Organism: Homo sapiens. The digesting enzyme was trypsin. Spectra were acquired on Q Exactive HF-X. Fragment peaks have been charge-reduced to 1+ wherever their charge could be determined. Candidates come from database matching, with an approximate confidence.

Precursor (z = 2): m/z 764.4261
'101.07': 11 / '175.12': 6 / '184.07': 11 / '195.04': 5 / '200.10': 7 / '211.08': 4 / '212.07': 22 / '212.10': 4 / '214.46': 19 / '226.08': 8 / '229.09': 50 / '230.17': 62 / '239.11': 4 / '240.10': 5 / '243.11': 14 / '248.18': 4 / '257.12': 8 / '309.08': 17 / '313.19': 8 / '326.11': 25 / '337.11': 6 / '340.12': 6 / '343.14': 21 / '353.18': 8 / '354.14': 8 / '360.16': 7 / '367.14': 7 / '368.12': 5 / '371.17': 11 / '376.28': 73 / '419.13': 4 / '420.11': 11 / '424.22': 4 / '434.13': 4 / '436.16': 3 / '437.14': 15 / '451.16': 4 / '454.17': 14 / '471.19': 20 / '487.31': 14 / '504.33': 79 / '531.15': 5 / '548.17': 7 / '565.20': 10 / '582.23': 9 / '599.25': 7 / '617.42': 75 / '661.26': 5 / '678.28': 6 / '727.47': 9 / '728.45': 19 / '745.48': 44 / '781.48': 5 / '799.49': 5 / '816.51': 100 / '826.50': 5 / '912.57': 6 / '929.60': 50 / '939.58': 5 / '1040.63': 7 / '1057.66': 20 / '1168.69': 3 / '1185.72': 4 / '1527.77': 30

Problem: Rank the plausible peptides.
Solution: NNNQQLAQLQK(+229.16) (confident, 99%)

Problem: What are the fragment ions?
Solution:
| m/z | ion |
|---|---|
| 101.07 | imm(Q) |
| 200.10 | AQ internal |
| 211.08 | b2-H2O |
| 212.07 | b2-NH3 |
| 229.09 | b2 |
| 230.17 | cleaved tag |
| 243.11 | NQ internal |
| 257.12 | QQ internal |
| 313.19 | QLA internal |
| 326.11 | b3-NH3 |
| 343.14 | b3 |
| 371.17 | NQQ internal |
| 376.28 | y1 |
| 454.17 | b4-NH3 |
| 471.19 | b4 |
| 487.31 | y2-NH3 |
| 504.33 | y2 |
| 582.23 | b5-NH3 |
| 599.25 | b5 |
| 617.42 | y3 |
| 727.47 | y4-H2O |
| 728.45 | y4-NH3 |
| 745.48 | y4 |
| 799.49 | y5-NH3 |
| 816.51 | y5 |
| 912.57 | y6-NH3 |
| 929.60 | y6 |
| 1040.63 | y7-NH3 |
| 1057.66 | y7 |
| 1168.69 | y8-NH3 |
| 1185.72 | y8 |

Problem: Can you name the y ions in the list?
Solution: y1, y2, y3, y4, y5, y6, y7 and y8.

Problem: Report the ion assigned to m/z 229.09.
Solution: m/z 229.09 is assigned as b2, that is, the first 2 residues (NN), charge 1+.

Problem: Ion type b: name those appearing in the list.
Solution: b2, b3, b4 and b5.

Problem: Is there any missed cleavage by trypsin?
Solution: There are none.